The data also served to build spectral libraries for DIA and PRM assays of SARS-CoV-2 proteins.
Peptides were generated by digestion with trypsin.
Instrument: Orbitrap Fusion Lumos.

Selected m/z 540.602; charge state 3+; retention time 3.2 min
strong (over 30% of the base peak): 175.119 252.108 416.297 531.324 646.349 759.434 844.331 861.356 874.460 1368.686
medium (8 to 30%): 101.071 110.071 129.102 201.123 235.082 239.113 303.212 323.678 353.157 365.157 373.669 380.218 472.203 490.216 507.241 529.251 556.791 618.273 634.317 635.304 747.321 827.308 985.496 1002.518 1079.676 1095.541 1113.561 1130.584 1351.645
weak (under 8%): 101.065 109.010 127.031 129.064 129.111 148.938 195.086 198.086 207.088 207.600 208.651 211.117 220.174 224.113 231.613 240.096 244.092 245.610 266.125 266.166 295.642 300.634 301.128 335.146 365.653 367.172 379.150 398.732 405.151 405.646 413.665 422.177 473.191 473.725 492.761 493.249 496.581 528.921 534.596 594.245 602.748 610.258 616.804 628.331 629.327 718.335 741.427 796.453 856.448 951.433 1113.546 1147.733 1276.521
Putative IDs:
  NHTHQQDIDDLKR (0.99)
Bonds covered: 11 of 12
Identified fragments:
175.119  y1 +R
303.212  y2 +K
416.297  y3 +L
208.651  y3^2
531.324  y4 +D
266.166  y4^2
646.349  y5 +D
323.678  y5^2
759.434  y6 +I
380.218  y6^2
874.460  y7 +D
1002.518  y8 +Q
1130.584  y9 +Q
634.317  y10^2 +H
1368.686  y11 +T
252.108  b2 +NH
353.157  b3 +T
490.216  b4 +H
245.610  b4^2
618.273  b5 +Q
373.669  b6^2 +Q
861.356  b7 +D
602.748  b10^2 +IDD
629.327  y5-NH3
741.427  y6-H2O
856.448  y7-H2O
985.496  y8-NH3
492.761  y8-H2O^2
493.249  y8-NH3^2
1113.561  y9-NH3
556.791  y9-H2O^2
1351.645  y11-NH3
235.082  b2-NH3
335.146  b3-H2O
472.203  b4-H2O
473.191  b4-NH3
300.634  b5-H2O^2
301.128  b5-NH3^2
365.157  b6-NH3^2
844.331  b7-NH3
422.177  b7-H2O^2
594.245  b10-NH3^2
224.113  a2
534.596  parent-H2O^3
211.117  int. HT-CO
239.113  int. HT
244.092  int. QD
266.125  int. HQ
367.172  int. THQ
101.071  immonium Q
110.071  immonium H